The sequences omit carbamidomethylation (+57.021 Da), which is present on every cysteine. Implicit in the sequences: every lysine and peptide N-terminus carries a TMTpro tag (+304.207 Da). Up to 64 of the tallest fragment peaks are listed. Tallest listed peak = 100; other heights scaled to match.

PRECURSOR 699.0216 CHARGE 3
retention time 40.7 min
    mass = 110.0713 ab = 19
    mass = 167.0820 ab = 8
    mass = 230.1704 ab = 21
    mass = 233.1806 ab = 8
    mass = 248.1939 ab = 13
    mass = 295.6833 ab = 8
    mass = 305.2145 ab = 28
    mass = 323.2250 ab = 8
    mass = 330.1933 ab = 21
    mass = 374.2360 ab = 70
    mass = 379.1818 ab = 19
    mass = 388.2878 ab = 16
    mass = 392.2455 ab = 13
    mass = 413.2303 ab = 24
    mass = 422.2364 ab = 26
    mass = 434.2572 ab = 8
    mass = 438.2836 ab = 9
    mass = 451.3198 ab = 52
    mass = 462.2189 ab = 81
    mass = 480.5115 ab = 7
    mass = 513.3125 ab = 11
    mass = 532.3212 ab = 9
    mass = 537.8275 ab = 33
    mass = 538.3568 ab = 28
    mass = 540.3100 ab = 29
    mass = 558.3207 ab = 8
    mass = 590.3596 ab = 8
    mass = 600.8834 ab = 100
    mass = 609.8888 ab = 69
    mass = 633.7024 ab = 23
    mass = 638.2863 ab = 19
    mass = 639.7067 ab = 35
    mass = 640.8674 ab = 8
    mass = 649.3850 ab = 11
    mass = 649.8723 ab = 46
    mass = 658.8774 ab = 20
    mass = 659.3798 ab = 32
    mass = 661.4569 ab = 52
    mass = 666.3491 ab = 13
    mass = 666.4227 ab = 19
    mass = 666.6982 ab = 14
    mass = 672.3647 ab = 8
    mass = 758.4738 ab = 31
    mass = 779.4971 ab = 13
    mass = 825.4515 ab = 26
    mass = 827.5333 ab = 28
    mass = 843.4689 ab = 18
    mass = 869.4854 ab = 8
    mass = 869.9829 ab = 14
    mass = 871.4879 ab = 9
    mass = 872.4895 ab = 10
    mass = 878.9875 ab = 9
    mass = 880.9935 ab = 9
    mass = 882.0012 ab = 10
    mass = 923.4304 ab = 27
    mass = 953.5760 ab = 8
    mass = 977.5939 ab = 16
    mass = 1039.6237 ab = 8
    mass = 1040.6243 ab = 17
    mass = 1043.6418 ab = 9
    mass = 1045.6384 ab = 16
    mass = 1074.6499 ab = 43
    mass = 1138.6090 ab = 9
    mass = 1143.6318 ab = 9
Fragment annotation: 451.3198 [y1+], 538.3568 [y2+], 779.4971 [y4+], 977.5939 [y6+], 1074.6499 [y7+], 537.8275 [y7++], 434.2572 [b1+], 590.3596 [b2+], 295.6833 [b2++], 379.1818 [b3++], 649.3850 [y3-NH3+], 659.3798 [b3-H3PO4+], 330.1933 [b3-H3PO4++], 923.4304 [b5-H3PO4+], 462.2189 [b5-H3PO4++], 305.2145 [intact tag]
Top hit: ERS[+79.9663]PS[+79.9663]PPTIQSK [very high, 99%]
PTMs: phosphorylation on S3 and phosphorylation on S5
Formula: C72[13C]14H147N19[15N]4O32P2
Error: +1.0 ppm
Share of listed intensity explained: 31%
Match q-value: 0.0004
From protein: Genetic suppressor element 1 (GSE1, Q14687)
Organism: Homo sapiens
Neutral mass: 2094.043 Da
Residues the ladder does not order: P4-S5, P7-T8, I9-Q10

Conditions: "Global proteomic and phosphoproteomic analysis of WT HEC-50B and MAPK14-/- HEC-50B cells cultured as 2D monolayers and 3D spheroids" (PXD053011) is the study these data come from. The sample under study is from Homo sapiens. Conditions of this sample: strain: HEC-50B; material: cells; time: 12 days culture; extract: phosphopeptides (Fe-NTA enrichment); mixed conditions: wild type and MAPK14 knockout, 2D monolayer and 3D spheroid; fraction: 2. Peptides were generated by digestion with trypsin. The peptide ions were fragmented by HCD; the mass spectrometer was Orbitrap Exploris 480.